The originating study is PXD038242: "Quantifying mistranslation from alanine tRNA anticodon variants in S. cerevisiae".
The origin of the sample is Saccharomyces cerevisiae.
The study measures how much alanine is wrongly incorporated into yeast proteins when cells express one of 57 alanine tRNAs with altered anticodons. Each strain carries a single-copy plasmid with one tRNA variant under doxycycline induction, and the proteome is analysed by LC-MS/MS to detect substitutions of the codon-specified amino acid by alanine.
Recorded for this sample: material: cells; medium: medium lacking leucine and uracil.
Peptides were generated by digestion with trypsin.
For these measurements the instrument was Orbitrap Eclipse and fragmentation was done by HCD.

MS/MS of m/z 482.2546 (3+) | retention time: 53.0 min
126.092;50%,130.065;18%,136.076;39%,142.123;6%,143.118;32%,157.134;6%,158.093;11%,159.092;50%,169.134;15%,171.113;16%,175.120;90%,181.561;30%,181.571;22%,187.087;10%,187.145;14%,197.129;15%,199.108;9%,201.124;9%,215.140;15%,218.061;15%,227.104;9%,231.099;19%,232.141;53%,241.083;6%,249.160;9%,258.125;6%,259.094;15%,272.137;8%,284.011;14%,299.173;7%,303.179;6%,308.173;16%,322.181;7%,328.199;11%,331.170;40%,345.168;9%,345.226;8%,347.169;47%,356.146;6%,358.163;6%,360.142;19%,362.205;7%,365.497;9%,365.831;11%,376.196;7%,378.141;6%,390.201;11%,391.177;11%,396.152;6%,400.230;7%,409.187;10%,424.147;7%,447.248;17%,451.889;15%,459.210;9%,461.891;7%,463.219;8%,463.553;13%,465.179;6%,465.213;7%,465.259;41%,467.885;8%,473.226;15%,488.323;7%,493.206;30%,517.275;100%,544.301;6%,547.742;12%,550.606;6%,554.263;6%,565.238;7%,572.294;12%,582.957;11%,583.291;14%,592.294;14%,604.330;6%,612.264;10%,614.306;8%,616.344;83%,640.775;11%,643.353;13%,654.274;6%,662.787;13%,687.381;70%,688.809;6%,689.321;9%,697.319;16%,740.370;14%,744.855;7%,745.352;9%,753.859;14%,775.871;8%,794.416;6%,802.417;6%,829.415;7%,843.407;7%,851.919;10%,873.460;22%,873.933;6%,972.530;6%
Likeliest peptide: LTEEVWAVK(ac)DGR
Probability: 99%
Next best: -
Formula: C64H101N17O21
Precursor mass error: +4.3 ppm
Bond coverage: 9 of 11
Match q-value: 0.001
Protein's organism: Saccharomyces cerevisiae
Observed mass: 1443.742 Da
Specificity: one end was not made by the enzyme
Residues whose order the peaks leave open: L1-T2
Annotation: immonium K(ac)-NH3 at 126.092, immonium K(ac) at 143.118, y1-NH3 at 158.093, immonium W at 159.092, y1 at 175.120, a2 at 187.145, b2-H2O at 197.129, b2 at 215.140, y2 at 232.141, y3 at 347.169, internal EEV at 358.163, internal TEE at 360.142, internal TEEV at 459.210, b4 at 473.226, y4 at 517.275, a5 at 544.301, b5 at 572.294, y5 at 616.344, y6 at 687.381, b6-H2O at 740.370, b7 at 829.415, y7 at 873.460, y8 at 972.530